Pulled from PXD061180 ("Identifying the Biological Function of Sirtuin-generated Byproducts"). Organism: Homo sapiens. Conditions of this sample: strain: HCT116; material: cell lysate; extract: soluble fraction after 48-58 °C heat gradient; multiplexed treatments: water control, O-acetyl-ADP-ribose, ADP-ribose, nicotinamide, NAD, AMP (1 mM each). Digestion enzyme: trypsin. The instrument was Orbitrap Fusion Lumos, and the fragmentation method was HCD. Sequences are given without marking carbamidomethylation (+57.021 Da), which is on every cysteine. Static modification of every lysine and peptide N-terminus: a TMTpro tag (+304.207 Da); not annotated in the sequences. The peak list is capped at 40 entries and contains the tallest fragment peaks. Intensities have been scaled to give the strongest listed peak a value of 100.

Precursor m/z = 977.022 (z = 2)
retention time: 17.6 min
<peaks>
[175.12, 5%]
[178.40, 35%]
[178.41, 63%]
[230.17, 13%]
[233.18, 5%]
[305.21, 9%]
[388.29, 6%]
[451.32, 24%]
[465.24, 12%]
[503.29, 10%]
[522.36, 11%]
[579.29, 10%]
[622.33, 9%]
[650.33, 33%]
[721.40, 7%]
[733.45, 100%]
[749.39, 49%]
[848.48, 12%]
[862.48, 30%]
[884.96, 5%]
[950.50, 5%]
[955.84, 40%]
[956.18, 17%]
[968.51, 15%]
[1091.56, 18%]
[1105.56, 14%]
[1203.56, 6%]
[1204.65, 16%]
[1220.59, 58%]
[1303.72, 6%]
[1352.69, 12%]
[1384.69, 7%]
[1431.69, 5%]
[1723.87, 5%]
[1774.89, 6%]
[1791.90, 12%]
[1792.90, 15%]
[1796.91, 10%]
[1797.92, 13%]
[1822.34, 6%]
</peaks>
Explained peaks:
y1 +K 451.32
y2 +A 522.36
y4 +PN 733.45
y5 +D 848.48
y7 +NE 1091.56
y8 +I 1204.65
y9 +V 1303.72
b1 +C 465.24
b2 +N 579.29
b3 +A 650.33
b4 +V 749.39
b5 +I 862.48
b7 +NE 1105.56
b8 +D 1220.59
b10 +PN 1431.69
b8-NH3 1203.56
a3 622.33
a4 721.40
parent-NH3++ 968.51
cleaved tag 305.21
First choice: CNAVINEDPNAK, 99%
Elemental formula: C70[13C]14H139N19[15N]4O27S
Monoisotopic mass: 1952.0283 Da
Share of listed intensity explained: 61%
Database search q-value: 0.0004
From protein: Kinesin-like protein KIF1B (KIF1B, O60333)
Position in protein: 356-367
Stretches of unproven order: N6-E7, P9-N10